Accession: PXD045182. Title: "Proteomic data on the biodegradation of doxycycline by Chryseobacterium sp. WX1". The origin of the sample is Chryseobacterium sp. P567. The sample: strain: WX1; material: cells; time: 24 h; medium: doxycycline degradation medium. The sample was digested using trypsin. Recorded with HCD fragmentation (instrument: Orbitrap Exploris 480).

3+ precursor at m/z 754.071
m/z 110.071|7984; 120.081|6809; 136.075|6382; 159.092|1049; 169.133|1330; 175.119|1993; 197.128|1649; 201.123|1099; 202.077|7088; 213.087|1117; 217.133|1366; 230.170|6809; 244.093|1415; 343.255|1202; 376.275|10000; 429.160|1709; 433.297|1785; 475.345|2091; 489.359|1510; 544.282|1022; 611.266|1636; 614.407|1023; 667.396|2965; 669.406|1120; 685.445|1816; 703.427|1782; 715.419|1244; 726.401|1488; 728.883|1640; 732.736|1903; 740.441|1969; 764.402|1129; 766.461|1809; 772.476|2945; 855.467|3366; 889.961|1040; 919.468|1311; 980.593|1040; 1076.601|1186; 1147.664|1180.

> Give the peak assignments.
y1 +R at 175.119, y8 at 919.468, b1 +[TMT6plex]-I at 343.255, b4 +VTA at 614.407, b5 +A at 685.445, b6 +S at 772.476, b9 +LFD at 1147.664, b12^2 +GHD at 728.883, b13^2 +A at 764.402, y6-CH4SO at 669.406, y7-CH4SO at 740.441, y8-CH4SO at 855.467, prec-CH4SO^3 at 732.736, Imm-H at 110.071, Imm-F at 120.081, whole tag at 230.170

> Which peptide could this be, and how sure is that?
[TMT6plex]-IVTAASLFDGHDAAINIM[Oxidation]R (confidence 0.99)

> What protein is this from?
Fused isobutyryl-CoA mutase (icmF, A0A1Z3W583, Chryseobacterium indologenes), residues 14 to 32 (not unique: other genes encoding it, 1).